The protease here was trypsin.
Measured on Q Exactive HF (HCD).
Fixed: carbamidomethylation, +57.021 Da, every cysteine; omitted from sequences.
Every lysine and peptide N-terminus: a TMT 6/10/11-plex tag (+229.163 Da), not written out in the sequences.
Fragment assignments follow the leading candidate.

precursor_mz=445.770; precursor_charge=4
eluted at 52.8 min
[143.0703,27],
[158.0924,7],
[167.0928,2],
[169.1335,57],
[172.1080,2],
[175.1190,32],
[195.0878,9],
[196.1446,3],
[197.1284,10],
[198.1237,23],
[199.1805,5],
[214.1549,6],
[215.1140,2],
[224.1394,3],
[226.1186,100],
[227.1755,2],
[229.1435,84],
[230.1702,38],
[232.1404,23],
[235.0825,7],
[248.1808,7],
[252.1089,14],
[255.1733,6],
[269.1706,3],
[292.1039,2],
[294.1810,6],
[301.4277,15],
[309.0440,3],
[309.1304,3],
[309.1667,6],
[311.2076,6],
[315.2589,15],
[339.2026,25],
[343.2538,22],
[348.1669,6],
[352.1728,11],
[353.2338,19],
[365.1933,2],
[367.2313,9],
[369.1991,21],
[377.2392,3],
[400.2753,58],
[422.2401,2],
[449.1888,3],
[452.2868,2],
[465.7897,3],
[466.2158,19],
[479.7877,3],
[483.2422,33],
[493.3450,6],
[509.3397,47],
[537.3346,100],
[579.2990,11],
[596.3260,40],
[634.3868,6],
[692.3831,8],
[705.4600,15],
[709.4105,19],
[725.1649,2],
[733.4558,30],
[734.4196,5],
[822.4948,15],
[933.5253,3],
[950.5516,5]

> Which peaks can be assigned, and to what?
y1+ +R = 175.1190; y2+ +G = 232.1404; y3+ +H = 369.1991; y4+ +N = 483.2422; y5+ +L = 596.3260; y6+ +I = 709.4105; y7+ +I = 822.4948; y8+ +Q = 950.5516; b1+ +I = 343.2538; b2+ +G = 400.2753; b3+ +H = 537.3346; b3++ = 269.1706; b4+ +P = 634.3868; b5+ +V = 733.4558; b5++ = 367.2313; b7++ +PQ = 479.7877; y1-NH3+ = 158.0924; y2-NH3+ = 215.1140; y3-NH3+ = 352.1728; y4-NH3+ = 466.2158; y5-NH3+ = 579.2990; y6-NH3+ = 692.3831; y8-NH3+ = 933.5253; a1+ = 315.2589; a3+ = 509.3397; a5+ = 705.4600; GH-CO internal = 167.0928; PV-CO internal = 169.1335; GH internal = 195.0878; PV internal = 197.1284; PQ-CO internal = 198.1237; II-CO internal = 199.1805; PQ internal = 226.1186; II internal = 227.1755; NH internal = 252.1089; PVP internal = 294.1810; NHG internal = 309.1304; PQI internal = 339.2026; LNH internal = 365.1933; PVPQ internal = 422.2401; PQII internal = 452.2868; tag ion = 230.1702

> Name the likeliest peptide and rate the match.
- IGHPVPQIILNHGR - 99%